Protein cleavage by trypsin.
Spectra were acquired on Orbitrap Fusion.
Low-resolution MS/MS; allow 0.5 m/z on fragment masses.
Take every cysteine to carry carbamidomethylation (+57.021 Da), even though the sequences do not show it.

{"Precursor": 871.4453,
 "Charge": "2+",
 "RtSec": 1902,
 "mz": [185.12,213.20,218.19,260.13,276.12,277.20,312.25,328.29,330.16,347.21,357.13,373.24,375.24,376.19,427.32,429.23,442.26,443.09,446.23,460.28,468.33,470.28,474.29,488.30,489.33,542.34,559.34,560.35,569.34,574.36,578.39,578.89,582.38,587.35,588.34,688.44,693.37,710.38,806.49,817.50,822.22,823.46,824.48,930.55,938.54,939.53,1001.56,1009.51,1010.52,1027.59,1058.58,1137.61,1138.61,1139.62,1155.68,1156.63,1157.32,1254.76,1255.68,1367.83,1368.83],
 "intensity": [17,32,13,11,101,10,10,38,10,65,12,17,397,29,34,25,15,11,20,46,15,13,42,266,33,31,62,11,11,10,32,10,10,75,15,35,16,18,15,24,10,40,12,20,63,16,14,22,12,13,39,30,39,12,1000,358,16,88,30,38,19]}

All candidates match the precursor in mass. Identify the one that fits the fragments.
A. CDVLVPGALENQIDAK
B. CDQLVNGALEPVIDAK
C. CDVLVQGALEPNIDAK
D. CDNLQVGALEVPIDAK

It's A: CDVLVPGALENQIDAK.

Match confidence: 99%
Peak labels: 218.19 y2, 276.12 b2, 347.21 a3, 375.24 b3, 376.19 b3 isotope, 429.23 y4-NH3, 446.23 y4, 460.28 a4, 488.30 b4, 489.33 b4 isotope, 559.34 a5, 574.36 y5, 578.39 y11++, 587.35 b5, 588.34 b5 isotope, 688.44 y6, 817.50 y7, 1058.58 y10, 1137.61 y11-H2O, 1138.61 y11-NH3, 1139.62 y11-NH3 isotope, 1155.68 y11, 1156.63 y11 isotope, 1254.76 y12, 1255.68 y12 isotope, 1367.83 y13, 1368.83 y13 isotope